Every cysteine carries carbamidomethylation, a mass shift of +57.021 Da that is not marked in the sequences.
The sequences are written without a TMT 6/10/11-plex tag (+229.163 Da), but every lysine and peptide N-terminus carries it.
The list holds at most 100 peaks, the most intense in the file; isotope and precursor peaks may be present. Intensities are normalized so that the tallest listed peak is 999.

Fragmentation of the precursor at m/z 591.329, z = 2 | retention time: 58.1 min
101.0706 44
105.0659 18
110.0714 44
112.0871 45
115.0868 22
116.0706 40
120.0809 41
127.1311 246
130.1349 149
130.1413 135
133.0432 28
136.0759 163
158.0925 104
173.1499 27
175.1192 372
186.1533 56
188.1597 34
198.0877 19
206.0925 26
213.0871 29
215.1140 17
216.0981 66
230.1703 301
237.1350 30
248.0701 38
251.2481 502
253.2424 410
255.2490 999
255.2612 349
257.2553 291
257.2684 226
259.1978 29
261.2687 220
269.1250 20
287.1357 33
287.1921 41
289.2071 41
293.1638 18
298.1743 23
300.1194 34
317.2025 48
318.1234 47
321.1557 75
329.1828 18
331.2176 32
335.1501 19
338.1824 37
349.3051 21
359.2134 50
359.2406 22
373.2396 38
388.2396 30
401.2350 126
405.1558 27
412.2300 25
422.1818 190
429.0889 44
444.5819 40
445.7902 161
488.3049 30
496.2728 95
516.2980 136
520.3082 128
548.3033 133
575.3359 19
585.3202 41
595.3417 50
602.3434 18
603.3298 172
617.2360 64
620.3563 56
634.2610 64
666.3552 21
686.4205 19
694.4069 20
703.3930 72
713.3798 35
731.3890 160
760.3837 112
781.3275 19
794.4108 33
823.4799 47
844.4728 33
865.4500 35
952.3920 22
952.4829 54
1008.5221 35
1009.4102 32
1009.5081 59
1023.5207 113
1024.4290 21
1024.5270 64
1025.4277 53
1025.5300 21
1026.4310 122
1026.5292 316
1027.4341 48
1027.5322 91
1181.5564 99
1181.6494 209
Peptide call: SAGASQLYR
How sure: firm, 99%
Alternatives: nothing close
Elemental formula: C48[13C]4H85N14[15N]O16; Calculated monoisotopic mass: 1180.6403 Da; Matched intensity: 30%; Backbone bonds with an ion: 7 of 8; Species: Cyprinodon variegatus; Measured neutral mass: 1180.643 Da; Termini: one end was not made by the enzyme; Residues whose order the peaks leave open: G3-A4
Fragment assignments:
m/z 175.1192: y1
m/z 338.1824: y2
m/z 666.3552: y5
m/z 794.4108: y7
m/z 865.4500: y8
m/z 317.2025: b1
m/z 388.2396: b2
m/z 516.2980: b4
m/z 603.3298: b5
m/z 731.3890: b6
m/z 844.4728: b7
m/z 158.0925: y1-NH3
m/z 321.1557: y2-NH3
m/z 585.3202: b5-H2O
m/z 713.3798: b6-H2O
m/z 289.2071: a1
m/z 488.3049: a4
m/z 575.3359: a5
m/z 703.3930: a6
m/z 1181.6494: prec
m/z 101.0706: immonium Q
m/z 112.0871: immonium R-NH3
m/z 136.0759: immonium Y
m/z 230.1703: intact tag
m/z 127.1311: reporter ion
m/z 130.1349: reporter ion
m/z 130.1413: reporter ion

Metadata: Sample species: Cyprinodon variegatus. Proteolysis: trypsin. Recorded on LTQ Orbitrap Elite.